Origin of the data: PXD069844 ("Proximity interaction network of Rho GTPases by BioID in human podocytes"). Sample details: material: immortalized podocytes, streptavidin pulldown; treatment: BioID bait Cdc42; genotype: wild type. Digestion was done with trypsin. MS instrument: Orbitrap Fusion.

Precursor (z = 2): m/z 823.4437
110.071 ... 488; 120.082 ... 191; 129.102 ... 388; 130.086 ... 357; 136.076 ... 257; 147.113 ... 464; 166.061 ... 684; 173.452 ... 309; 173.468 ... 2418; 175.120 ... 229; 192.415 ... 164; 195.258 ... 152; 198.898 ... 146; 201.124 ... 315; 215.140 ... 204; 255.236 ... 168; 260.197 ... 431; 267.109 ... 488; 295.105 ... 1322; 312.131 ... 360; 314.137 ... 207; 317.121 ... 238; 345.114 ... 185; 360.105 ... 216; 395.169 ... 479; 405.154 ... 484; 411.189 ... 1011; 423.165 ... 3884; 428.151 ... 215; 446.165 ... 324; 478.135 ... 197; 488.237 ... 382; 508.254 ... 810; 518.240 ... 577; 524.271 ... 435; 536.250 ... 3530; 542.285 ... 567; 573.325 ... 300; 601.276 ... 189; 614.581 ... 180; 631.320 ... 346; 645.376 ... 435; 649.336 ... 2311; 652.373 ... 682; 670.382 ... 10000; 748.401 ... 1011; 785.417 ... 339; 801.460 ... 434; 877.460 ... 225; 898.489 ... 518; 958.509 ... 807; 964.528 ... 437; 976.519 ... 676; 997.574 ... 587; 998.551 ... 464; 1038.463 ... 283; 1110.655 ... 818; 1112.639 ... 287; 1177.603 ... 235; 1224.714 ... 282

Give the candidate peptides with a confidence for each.
[Formyl]-HEQILVLDPPTDLK
Confidence in the match: 90%

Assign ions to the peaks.
mz,ion
670.382,y6+
423.165,b3+
536.250,b4+
649.336,b5+
295.105,b2+
411.189,int(DPPT)
748.401,b6+
1110.655,y10+
508.254,a4+
958.509,b8-H2O+
166.061,b1+
652.373,y6-H2O+
976.519,b8+
997.574,y9+
518.240,b4-H2O+
898.489,y8+
110.071,immonium H
267.109,a2+
405.154,b3-H2O+
395.169,a3+
147.113,y1+
524.271,int(PPTDL)
260.197,y2+
129.102,y1-H2O+
130.086,y1-NH3+
631.320,b5-H2O+
785.417,y7+
573.325,y5+
314.137,int(PTD)

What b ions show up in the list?
b1, b2, b3, b4, b5, b6 and b8.

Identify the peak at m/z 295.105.
Peak m/z 295.105 -> b2+: the first 2 residues (HE), charge 1+.

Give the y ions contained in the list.
y1, y2, y5, y6, y7, y8, y9 and y10.